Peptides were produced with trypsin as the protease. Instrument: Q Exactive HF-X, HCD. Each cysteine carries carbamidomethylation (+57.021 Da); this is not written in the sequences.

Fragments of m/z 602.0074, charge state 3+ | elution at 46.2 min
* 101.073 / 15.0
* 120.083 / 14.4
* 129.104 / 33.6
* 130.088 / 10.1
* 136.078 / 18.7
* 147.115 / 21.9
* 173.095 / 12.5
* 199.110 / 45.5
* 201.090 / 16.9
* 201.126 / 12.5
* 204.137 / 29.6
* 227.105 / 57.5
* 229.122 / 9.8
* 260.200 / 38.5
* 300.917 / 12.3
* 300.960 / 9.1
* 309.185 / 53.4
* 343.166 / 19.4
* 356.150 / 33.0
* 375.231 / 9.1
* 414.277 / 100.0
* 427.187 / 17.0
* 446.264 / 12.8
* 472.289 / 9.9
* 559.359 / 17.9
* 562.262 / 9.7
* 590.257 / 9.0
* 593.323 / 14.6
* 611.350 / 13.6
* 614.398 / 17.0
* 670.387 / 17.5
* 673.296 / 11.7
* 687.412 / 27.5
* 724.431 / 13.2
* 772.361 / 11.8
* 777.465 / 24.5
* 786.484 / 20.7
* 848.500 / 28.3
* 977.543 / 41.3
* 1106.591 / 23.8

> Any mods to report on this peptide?
No, nothing to report.

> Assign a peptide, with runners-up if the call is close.
IDKLYEQQVQLADLK, 0.99

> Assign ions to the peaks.
147.12: y1 +K
260.20: y2 +L
375.23: y3 +D
446.26: y4 +A
559.36: y5 +L
687.41: y6 +Q
786.48: y7 +V
229.12: b2 +ID
129.10: y1-H2O
130.09: y1-NH3
670.39: y6-NH3
201.13: a2
101.07: Q immonium
136.08: Y immonium

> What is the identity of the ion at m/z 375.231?
The signal at m/z 375.231 corresponds to y3, namely the last 3 residues (DLK), charge 1+.

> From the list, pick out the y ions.
y1, y2, y3, y4, y5, y6 and y7.

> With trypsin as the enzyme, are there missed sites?
Missed cleavages: 1; C-terminal to K3.

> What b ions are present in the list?
b2.